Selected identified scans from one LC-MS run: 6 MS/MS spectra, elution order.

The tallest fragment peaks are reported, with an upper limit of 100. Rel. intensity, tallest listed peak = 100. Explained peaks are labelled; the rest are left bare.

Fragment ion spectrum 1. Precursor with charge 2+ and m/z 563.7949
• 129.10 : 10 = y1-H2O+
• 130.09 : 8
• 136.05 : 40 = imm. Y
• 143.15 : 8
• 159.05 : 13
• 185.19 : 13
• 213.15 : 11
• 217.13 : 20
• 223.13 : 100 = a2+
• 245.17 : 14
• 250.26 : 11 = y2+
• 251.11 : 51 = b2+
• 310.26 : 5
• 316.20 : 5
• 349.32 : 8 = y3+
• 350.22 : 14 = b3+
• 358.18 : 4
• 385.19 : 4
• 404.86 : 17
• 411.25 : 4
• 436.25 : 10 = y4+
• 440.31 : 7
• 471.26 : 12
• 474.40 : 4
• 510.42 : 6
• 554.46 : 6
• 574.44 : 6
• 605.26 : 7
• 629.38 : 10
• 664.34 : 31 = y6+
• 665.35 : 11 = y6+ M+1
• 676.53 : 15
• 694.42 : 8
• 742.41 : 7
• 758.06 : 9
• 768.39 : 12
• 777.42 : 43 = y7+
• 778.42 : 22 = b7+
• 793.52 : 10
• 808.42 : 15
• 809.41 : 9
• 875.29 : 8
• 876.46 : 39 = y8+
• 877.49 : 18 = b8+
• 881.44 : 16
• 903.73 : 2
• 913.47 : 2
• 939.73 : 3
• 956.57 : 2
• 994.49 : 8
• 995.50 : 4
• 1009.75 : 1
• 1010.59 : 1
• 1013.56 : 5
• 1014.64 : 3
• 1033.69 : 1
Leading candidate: SYVLVESVCK
How sure: highly likely
Competing matches: none close

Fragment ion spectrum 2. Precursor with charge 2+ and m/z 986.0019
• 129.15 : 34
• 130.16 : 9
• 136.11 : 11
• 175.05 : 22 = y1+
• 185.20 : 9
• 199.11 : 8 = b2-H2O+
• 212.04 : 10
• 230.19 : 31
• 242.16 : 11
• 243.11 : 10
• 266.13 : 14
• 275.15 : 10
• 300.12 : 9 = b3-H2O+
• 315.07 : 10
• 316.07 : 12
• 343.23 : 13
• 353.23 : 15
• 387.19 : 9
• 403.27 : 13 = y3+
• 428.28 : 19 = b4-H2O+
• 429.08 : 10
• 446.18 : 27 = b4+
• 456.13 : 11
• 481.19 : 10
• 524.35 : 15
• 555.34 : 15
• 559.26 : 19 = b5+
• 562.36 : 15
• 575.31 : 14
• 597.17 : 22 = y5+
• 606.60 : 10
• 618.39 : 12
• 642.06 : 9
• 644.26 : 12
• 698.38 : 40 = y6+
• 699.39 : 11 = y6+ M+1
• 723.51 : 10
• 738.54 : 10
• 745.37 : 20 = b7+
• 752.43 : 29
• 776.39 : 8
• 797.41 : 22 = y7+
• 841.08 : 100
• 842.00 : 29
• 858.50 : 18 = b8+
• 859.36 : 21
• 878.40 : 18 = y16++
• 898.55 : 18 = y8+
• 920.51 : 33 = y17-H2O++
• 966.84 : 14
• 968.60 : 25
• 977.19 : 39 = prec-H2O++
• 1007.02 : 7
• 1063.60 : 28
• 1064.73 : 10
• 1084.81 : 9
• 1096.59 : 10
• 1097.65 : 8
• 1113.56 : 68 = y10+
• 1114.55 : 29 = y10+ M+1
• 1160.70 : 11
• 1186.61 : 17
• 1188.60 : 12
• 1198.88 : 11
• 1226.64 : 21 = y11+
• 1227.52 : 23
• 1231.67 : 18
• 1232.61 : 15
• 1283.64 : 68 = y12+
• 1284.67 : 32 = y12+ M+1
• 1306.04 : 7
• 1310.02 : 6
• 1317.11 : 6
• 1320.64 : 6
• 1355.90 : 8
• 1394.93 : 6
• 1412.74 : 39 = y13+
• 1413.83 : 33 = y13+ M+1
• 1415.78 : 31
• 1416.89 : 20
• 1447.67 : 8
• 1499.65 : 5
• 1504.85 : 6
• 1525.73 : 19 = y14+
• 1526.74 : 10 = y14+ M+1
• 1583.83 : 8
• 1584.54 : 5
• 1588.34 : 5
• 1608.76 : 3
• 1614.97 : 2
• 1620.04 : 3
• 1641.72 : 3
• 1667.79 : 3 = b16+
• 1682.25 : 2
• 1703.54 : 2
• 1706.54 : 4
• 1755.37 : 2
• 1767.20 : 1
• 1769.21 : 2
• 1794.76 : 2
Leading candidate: LCTQLEGLQSTVTGHVER
How sure: highly likely
Competing matches: none close

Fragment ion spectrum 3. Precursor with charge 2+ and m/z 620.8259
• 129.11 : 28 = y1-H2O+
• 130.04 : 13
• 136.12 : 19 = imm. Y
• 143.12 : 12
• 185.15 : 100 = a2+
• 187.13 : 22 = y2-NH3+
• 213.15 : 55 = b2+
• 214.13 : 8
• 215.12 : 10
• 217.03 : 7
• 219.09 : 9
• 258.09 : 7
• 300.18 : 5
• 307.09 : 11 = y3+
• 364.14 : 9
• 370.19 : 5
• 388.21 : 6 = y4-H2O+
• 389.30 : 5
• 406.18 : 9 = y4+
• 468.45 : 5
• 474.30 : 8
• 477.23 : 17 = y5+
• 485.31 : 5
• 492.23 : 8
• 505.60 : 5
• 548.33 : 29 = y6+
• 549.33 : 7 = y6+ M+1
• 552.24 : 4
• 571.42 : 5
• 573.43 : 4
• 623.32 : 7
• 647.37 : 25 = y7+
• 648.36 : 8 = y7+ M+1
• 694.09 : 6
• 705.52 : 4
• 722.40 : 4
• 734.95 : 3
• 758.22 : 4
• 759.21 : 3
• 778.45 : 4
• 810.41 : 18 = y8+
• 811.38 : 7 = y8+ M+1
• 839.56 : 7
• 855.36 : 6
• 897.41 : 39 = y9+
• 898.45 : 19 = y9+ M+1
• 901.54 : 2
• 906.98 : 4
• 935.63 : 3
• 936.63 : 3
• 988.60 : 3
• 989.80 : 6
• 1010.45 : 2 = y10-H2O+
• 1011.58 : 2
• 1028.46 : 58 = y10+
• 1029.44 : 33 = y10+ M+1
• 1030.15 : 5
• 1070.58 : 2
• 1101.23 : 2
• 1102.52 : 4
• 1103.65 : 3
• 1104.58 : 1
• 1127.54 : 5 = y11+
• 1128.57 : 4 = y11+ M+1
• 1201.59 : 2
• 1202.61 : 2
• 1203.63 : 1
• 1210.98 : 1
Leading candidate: LVMSYVAAVCGK
How sure: highly likely
Competing matches: none close

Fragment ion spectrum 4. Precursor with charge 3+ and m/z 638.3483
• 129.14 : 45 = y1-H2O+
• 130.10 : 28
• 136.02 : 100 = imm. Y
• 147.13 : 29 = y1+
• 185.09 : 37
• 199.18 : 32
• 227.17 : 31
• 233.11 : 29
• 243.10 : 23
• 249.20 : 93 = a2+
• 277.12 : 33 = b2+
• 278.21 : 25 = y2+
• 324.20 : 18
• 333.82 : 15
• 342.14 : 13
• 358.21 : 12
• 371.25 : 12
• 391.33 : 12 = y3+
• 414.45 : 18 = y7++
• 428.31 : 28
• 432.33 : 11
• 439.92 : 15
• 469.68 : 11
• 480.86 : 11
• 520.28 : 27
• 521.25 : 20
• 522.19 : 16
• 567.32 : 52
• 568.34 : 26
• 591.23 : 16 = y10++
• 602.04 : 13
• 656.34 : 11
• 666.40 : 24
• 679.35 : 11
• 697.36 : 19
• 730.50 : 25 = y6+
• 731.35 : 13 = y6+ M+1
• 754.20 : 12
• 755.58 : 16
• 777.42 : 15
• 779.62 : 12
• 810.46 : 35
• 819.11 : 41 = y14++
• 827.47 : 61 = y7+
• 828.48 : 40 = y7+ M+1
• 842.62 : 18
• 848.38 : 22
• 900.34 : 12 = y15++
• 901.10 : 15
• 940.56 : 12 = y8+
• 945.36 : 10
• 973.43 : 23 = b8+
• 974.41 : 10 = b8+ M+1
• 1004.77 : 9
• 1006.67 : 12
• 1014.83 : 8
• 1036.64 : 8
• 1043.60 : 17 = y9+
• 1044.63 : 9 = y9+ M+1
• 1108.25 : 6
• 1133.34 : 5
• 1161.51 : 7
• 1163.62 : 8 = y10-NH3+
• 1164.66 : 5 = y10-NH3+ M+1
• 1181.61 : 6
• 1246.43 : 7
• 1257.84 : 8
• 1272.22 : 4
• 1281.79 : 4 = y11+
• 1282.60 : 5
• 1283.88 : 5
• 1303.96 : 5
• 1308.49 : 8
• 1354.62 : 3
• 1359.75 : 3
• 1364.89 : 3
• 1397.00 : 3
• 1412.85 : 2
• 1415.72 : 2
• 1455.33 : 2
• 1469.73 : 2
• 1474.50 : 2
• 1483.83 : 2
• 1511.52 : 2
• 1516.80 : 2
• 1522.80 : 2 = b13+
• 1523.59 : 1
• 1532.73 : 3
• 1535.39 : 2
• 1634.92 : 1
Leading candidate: LYELLTHCIPPEIIMK
How sure: highly likely
Competing matches: none close

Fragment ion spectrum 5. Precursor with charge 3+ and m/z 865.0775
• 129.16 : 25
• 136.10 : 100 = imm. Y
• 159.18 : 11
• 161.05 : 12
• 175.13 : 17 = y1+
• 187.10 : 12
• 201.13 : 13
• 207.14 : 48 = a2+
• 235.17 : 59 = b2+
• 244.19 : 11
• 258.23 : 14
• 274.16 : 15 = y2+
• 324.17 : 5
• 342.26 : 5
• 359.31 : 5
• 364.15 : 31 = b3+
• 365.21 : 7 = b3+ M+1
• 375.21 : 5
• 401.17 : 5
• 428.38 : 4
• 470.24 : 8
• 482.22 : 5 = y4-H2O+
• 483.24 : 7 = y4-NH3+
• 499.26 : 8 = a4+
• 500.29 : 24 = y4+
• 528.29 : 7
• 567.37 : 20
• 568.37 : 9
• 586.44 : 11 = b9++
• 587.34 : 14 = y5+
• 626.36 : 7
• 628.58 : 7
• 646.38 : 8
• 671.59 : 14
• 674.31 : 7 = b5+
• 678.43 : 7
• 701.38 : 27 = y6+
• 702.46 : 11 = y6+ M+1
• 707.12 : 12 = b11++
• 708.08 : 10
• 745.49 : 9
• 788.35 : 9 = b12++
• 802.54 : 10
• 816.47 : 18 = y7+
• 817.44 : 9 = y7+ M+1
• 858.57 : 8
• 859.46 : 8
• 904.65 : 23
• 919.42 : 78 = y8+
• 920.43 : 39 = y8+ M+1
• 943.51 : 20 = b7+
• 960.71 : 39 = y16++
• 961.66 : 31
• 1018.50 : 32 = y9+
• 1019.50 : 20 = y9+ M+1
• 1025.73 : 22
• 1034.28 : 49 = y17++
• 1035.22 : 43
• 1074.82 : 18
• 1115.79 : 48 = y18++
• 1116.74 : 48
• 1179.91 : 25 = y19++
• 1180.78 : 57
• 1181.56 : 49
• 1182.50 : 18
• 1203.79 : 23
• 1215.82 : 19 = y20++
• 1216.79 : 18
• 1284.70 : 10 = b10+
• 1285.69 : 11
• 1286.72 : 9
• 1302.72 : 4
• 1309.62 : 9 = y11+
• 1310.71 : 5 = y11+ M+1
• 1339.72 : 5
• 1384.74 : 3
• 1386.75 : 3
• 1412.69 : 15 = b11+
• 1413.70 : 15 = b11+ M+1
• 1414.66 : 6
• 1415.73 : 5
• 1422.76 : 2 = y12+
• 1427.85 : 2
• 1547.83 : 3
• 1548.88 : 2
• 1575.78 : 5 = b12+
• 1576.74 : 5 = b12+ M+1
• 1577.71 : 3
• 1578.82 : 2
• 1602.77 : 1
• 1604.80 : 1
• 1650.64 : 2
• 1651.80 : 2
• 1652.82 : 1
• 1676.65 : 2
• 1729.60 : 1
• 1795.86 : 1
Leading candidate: YAEYFLRPMLQYVCDNSPEVR
How sure: highly likely
Competing matches: none close

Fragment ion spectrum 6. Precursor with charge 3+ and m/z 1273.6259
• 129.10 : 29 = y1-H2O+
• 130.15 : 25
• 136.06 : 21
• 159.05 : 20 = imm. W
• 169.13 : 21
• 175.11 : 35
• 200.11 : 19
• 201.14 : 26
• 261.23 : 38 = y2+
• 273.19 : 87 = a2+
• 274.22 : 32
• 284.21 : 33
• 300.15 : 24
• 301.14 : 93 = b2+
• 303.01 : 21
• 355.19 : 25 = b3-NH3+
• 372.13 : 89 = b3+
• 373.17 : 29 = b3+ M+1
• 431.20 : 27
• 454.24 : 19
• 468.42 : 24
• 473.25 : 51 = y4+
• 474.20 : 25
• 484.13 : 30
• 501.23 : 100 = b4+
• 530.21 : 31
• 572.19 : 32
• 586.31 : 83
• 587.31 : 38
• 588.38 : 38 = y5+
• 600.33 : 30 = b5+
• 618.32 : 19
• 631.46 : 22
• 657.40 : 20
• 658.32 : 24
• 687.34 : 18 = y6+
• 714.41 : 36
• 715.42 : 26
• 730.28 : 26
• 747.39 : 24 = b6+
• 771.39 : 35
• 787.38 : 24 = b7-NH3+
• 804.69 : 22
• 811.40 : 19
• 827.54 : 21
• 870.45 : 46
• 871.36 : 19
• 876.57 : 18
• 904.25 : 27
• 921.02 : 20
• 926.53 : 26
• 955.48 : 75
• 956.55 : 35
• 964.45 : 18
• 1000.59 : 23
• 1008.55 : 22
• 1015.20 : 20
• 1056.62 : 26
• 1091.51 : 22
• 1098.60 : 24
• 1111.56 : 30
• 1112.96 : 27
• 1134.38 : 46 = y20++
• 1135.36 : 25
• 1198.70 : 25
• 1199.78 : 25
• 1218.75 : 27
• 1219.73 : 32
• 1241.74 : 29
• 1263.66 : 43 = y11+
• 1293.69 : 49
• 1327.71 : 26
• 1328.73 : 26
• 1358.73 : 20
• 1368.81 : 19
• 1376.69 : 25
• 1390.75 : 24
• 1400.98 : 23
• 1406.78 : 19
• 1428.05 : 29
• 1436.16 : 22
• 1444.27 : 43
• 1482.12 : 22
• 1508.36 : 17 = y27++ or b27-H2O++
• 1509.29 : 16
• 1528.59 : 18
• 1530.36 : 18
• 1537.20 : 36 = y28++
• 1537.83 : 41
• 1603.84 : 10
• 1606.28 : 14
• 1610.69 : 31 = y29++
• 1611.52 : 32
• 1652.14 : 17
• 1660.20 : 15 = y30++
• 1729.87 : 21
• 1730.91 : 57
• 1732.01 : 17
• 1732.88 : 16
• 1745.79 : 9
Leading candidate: NWAEVFGEGNMFAVSPVSTFQKEPHGWVVDLVNK
How sure: highly likely
Competing matches: none close

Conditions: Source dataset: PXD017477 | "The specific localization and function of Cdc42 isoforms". Taxonomy: Homo sapiens. The study asks whether the two splice isoforms of CDC42, the ubiquitous (CDC42u) and the brain isoform (CDC42b), bind different partners. GFP-tagged constitutively active forms of each isoform, and a GFP-only control, were expressed in HEK cells and pulled down with GFP-Trap beads. Co-precipitated proteins were identified by LC-MS/MS with 4 replicates per condition. The sample: strain: HEK; material: cell lysate; extract: GFP-Trap immunoprecipitation, on-bead trypsin/LysC digest; time: 2 days after transfection. Protein digestion was performed with trypsin. Setup: Orbitrap Fusion, HCD. The fragment scans are low resolution (about ±0.5 m/z).